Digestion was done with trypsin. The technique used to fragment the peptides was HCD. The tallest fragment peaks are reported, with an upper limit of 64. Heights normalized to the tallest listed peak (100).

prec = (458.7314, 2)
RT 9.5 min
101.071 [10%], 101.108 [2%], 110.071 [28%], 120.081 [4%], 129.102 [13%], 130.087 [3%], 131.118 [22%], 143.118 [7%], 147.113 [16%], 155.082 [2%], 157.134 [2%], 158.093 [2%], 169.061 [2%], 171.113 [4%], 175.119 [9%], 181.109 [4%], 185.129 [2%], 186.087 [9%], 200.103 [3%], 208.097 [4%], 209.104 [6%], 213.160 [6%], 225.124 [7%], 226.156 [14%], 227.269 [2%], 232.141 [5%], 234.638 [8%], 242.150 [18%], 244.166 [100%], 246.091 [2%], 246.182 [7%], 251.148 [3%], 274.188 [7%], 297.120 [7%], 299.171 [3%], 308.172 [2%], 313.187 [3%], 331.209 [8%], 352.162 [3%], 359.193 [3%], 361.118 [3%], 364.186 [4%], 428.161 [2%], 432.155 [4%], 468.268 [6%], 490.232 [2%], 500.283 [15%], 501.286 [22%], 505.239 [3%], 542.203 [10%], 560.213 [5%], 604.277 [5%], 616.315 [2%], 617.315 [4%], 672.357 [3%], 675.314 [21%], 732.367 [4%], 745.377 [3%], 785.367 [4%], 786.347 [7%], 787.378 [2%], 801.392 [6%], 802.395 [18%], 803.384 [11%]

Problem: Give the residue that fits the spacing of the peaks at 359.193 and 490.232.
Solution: Between the peaks lies a gap of 131.039, matching methionine (M), for which the residue mass is 131.040.

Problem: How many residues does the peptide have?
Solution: A total of 8 residues.

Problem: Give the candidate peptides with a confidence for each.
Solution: IQANMDPK
Chance of being right: 99%
Competing matches: -

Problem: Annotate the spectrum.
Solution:
ion	m/z
Imm-Q	101.071
Imm-K	101.108
y1-H2O	129.102
y1-NH3	130.087
y1	147.113
b2-NH3	225.124
y2-H2O	226.156
b2	242.150
y2	244.166
b3	313.187
y3	359.193
internal NMD	361.118
internal ANMD	432.155
y4	490.232
y5	604.277
y6	675.314
y7-H2O	785.367
y7-NH3	786.347

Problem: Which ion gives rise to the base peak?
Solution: The peak at m/z 244.166 is assigned to y2, which represents the last 2 residues (PK), charge 1+.

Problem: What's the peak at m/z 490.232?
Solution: The peak at m/z 490.232 belongs to y4, i.e. the last 4 residues (MDPK), charge 1+.

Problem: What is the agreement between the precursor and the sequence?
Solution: The error is -0.2 ppm, given a calculated m/z of 458.7315.

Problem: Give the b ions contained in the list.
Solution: b2 and b3.